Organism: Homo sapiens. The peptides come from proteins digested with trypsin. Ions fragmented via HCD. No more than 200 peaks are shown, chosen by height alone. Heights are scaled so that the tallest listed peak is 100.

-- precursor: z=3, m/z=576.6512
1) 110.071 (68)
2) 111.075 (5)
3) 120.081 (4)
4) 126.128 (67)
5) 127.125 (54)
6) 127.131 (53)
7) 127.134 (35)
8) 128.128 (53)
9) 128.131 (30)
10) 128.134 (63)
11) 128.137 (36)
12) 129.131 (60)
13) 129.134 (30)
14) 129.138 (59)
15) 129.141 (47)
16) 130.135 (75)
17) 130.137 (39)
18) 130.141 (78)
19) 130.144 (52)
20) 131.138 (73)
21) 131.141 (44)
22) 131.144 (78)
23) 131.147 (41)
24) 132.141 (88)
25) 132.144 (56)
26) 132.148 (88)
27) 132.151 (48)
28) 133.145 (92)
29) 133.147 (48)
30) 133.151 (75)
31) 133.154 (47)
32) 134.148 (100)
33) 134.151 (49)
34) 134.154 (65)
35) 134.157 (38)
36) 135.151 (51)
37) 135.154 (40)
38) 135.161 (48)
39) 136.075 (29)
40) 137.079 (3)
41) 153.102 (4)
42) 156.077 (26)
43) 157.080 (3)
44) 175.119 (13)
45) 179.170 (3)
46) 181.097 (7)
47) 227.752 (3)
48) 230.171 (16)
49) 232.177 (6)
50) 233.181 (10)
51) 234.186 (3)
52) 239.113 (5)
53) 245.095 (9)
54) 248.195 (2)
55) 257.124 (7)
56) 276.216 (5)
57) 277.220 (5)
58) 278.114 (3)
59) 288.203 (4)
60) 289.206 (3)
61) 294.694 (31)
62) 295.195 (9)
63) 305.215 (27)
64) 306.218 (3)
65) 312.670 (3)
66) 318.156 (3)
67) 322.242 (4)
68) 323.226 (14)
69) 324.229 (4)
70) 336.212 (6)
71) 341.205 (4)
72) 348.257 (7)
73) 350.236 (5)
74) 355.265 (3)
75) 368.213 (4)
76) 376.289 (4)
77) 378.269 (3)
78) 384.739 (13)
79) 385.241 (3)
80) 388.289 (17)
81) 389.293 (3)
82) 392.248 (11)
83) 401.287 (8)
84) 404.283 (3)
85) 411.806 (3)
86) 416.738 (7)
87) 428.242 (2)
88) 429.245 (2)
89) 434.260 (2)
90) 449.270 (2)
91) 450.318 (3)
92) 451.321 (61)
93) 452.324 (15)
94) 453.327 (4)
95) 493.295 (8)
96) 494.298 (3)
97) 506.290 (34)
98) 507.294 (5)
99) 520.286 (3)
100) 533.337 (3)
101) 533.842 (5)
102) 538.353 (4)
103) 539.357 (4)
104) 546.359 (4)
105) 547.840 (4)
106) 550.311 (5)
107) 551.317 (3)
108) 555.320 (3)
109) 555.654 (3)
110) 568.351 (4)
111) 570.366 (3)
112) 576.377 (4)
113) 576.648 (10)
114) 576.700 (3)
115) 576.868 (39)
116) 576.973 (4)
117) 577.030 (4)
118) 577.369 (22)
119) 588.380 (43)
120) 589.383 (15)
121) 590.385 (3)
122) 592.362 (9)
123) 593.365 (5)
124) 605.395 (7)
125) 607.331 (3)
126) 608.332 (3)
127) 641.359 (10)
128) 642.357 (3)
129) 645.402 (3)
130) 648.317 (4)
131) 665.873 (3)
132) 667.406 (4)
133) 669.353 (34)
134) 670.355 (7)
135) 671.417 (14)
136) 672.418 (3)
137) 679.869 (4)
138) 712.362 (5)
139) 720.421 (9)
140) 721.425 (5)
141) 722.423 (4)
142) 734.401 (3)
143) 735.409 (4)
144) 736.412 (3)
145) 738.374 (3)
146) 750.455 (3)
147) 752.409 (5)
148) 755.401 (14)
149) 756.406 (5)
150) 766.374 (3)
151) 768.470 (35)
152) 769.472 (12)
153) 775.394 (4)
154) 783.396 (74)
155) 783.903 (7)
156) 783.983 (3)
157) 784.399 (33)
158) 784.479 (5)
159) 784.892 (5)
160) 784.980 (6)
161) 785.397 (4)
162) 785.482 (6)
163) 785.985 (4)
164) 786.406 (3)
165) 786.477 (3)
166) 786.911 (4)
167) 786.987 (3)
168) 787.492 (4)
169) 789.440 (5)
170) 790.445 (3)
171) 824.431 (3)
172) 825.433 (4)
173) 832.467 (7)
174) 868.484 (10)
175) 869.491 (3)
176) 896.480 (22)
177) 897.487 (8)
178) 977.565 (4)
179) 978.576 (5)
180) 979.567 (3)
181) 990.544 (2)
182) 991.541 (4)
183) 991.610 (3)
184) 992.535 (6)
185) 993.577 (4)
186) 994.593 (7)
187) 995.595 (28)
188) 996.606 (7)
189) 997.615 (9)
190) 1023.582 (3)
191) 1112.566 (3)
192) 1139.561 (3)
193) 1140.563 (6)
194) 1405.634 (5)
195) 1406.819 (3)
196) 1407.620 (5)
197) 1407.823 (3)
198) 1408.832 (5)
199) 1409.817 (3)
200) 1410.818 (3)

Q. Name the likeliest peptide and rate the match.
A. {"[TMTpro]-SNYNLPM[Oxidation]HK[TMTpro]": 0.99}

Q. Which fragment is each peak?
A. imm. H at 110.071, imm. H 13C at 111.075, tag reporter at 126.128, tag reporter at 127.125, tag reporter at 127.131, tag reporter at 127.134, tag reporter at 128.128, tag reporter at 128.131, tag reporter at 128.134, tag reporter at 128.137, tag reporter at 129.131, tag reporter at 129.134, tag reporter at 129.138, tag reporter at 129.141, tag reporter at 130.135, tag reporter at 130.137, tag reporter at 130.141, tag reporter at 130.144, tag reporter at 131.138, tag reporter at 131.141, tag reporter at 131.144, tag reporter at 131.147, tag reporter at 132.141, tag reporter at 132.144, tag reporter at 132.148, tag reporter at 132.151, tag reporter at 133.145, tag reporter at 133.147, tag reporter at 133.151, tag reporter at 133.154, tag reporter at 134.148, tag reporter at 134.151, tag reporter at 134.154, tag reporter at 134.157, tag reporter at 135.151, tag reporter at 135.154, tag reporter at 135.161, imm. Y at 136.075, imm. Y 13C at 137.079, PM[Oxidation] internal at 245.095, NY internal at 278.114, y2^2+ at 294.694, y2^2+ 13C at 295.195, cleaved tag at 305.215, cleaved tag 13C at 306.218, y3-CH4SO^2+ at 336.212, y3^2+ at 368.213, y4-CH4SO^2+ at 384.739, y4-CH4SO^2+ 13C at 385.241, b1 at 392.248, y4^2+ at 416.738, y1 at 451.321, y1 13C at 452.324, y1 13C2 at 453.327, b2 at 506.290, b2 13C at 507.294, precursor-CH4SO^3+ at 555.320, precursor-CH4SO^3+ 13C at 555.654, y2-H2O at 570.366, precursor^3+ at 576.648, y2 at 588.380, y2 13C at 589.383, y2 13C2 at 590.385, a3 at 641.359, a3 13C at 642.357, b3 at 669.353, b3 13C at 670.355, y3-CH4SO at 671.417, y3-CH4SO 13C at 672.418, y3 at 735.409, y3 13C at 736.412, a4 at 755.401, a4 13C at 756.406, b4-NH3 at 766.374, y4-CH4SO at 768.470, y4-CH4SO 13C at 769.472, b4 at 783.396, b4 13C at 784.399, y4 at 832.467, a5 at 868.484, a5 13C at 869.491, b5 at 896.480, b5 13C at 897.487, y6-CH4SO at 995.595, y6-CH4SO 13C at 996.606, y6-CH4SO 13C2 at 997.615, b7 at 1140.563

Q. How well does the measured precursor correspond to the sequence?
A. Against the calculated m/z of 576.6513, the error is -0.2 ppm.

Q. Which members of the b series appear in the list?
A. b1, b2, b3, b4, b5 and b7.

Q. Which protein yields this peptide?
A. Large ribosomal subunit protein uL4 (RPL4, P36578), residues 275 to 283.

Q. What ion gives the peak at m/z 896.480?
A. That's b5 at m/z 896.480, in other words the first 5 residues (SNYNL), charge 1+.